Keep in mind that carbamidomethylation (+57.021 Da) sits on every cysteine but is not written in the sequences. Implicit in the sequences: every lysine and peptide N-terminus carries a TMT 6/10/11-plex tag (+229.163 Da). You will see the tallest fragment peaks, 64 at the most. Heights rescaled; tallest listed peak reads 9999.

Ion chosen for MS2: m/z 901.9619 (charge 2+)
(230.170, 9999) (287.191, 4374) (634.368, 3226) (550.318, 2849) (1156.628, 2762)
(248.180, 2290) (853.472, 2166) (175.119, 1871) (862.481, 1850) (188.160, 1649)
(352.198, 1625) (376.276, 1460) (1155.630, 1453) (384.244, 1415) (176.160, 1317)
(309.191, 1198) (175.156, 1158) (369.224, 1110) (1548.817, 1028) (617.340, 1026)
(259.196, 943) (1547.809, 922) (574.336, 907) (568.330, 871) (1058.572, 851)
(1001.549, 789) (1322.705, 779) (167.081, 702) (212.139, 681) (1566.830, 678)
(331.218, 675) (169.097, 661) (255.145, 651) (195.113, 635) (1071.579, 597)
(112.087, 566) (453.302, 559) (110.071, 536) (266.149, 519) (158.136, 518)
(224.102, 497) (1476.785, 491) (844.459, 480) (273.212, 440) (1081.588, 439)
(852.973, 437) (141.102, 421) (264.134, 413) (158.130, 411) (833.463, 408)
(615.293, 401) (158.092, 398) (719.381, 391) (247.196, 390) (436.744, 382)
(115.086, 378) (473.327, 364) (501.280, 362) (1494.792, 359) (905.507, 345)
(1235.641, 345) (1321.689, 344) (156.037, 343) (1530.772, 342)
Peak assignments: {"175.119": "y1 +R", "369.224": "y3 +PP", "634.368": "y6 +PPA", "833.463": "y8 +AQ", "1001.549": "y10 +PA", "501.280": "y10^2+", "1058.572": "y11 +G", "1155.630": "y12 +P", "287.191": "b1 +G", "384.244": "b2 +P", "158.092": "y1-17", "255.145": "y2-17", "352.198": "y3-17", "617.340": "y6-17", "1321.689": "y14-98", "550.318": "b4-98", "1071.579": "b10-98", "259.196": "a1", "453.302": "a3", "852.973": "p-98^2+", "266.149": "PPA internal", "112.087": "immonium R-17", "230.170": "tag ion"}
Proposed sequence: GPPS(ph)PGPAAQPPAPPR - 99%
Modified residues: phosphorylation on S4
Precursor mass error: +0.7 ppm
Intensity explained: 52%
Cleavages seen: 9 of 15

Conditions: The material is from Homo sapiens. Sample details: strain: KKU-213; material: biliary tract cancer cells; extract: IMAC phosphopeptide enrichment. Digestion enzyme: trypsin. Acquired on Q Exactive.